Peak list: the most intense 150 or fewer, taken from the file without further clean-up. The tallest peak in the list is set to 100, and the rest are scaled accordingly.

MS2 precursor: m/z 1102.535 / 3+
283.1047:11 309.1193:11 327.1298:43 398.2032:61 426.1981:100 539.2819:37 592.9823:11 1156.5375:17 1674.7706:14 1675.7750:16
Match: [Gln->pyro-Glu]-QTNVIEGEAGGITQHIGAYQVWTEHEGIER - possible
Peak identities: 426.1981 (b4), 398.2032 (a4), 327.1298 (b3), 539.2819 (b5), 1156.5375 (y9), 309.1193 (b3-H2O)

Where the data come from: The biological source of the sample is Microbacterium sp. Recorded for this sample: strain: Viu2A. Proteolysis was carried out with trypsin. The mass spectrometer used for acquisition was Q Exactive HF.